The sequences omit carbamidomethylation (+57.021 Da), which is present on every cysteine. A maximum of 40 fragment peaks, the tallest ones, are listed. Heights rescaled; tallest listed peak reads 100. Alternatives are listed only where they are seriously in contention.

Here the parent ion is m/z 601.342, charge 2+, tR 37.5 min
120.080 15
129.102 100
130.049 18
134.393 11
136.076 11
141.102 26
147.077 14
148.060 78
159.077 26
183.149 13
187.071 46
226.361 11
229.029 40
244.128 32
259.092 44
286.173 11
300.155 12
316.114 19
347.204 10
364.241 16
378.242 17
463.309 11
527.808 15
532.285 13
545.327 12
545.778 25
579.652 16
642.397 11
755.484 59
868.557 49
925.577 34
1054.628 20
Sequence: KKATVNLLGEE
Confidence: 0.99
PTMs: none | Chemical formula: C52H92N14O18 | Monoisotopic mass: 1200.6714 Da | Share of listed intensity explained: 54% | From protein: Receptor expression-enhancing protein 5 (REEP5, Q00765) | Protein's organism: Homo sapiens | Order not fixed by the main ion series: K1-N6
Matched peaks:
120.080 15 unknown
129.102 100 unknown
130.049 18 y1-H2O
134.393 11 unknown
136.076 11 unknown
141.102 26 unknown
147.077 14 unknown
148.060 78 y1
159.077 26 internal GE-CO
183.149 13 unknown
187.071 46 internal GE
226.361 11 unknown
229.029 40 unknown
244.128 32 unknown
259.092 44 y2-H2O
286.173 11 unknown
300.155 12 internal LGE
316.114 19 y3-H2O
347.204 10 unknown
364.241 16 unknown
378.242 17 b7++
463.309 11 unknown
527.808 15 b10++
532.285 13 unknown
545.327 12 unknown
545.778 25 unknown
579.652 16 unknown
642.397 11 b6
755.484 59 b7
868.557 49 b8
925.577 34 b9
1054.628 20 b10

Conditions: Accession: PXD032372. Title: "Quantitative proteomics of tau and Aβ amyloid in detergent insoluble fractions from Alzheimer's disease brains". Species of origin: Homo sapiens. Recorded for this sample: material: frontal cortex; clinical group: Alzheimer's disease. Digestion protease: Lys-N. Tandem mass spectra were obtained on Orbitrap Eclipse by means of HCD fragmentation.